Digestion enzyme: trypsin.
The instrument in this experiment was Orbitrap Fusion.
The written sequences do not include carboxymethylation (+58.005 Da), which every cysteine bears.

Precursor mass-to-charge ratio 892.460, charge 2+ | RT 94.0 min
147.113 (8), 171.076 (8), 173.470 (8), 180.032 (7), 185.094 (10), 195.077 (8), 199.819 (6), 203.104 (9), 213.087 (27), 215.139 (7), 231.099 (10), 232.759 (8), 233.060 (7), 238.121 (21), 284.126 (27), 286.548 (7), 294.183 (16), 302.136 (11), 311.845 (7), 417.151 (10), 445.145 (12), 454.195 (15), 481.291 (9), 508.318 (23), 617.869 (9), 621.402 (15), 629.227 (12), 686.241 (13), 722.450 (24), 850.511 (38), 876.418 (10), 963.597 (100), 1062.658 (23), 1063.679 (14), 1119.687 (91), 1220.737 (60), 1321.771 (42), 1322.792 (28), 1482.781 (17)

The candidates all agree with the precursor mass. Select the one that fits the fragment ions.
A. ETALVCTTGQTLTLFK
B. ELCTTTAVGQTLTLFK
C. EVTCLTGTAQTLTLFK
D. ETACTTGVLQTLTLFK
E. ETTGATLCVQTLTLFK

ETACTTGVLQTLTLFK, choice D.

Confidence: 99%
Ions assigned:
147.113 y(1)
294.183 y(2)
508.318 y(4)
621.402 y(5)
722.450 y(6)
850.511 y(7)
963.597 y(8)
1062.658 y(9)
1119.687 y(10)
1220.737 y(11)
1321.771 y(12)
1482.781 y(13)
231.099 b(2)
302.136 b(3)
213.087 b(2)-18
284.126 b(3)-18
445.145 b(4)-18
203.104 a(2)
215.139 internal-TL
233.060 internal-AC